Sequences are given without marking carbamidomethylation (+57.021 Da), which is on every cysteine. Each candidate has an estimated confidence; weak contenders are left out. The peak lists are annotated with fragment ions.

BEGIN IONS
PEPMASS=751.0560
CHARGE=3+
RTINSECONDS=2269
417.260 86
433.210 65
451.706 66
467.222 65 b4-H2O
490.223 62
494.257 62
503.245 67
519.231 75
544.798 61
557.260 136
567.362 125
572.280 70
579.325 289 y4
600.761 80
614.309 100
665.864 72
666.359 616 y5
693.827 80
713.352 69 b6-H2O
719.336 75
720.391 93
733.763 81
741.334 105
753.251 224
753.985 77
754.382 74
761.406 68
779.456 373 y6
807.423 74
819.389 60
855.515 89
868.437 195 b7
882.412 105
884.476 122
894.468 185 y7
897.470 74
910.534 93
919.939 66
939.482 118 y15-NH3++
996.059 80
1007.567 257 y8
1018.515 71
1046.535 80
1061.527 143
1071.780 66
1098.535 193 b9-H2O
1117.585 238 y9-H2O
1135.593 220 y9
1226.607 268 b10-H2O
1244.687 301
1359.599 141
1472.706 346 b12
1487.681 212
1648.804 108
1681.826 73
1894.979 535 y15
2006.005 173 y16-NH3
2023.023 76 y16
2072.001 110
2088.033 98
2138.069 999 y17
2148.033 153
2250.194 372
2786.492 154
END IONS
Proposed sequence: LN[Deamidated]QQFVHFTQLDLSYLQR, moderate, 70% / LNQQ[Deamidated]FVHFTQLDLSYLQR, very weak, 15% / LNQ[Deamidated]QFVHFTQLDLSYLQR, very weak, 10%
The fragments leave the site open.
Source protein: Alpha-1,3-mannosyl-glycoprotein 2-beta-N-acetylglucosaminyltransferase (MGAT1, P26572)
Protein positions: 334-351
Species: Homo sapiens

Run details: Sample origin: Homo sapiens. Protein digestion was performed with trypsin. Mass spectrometer: maXis.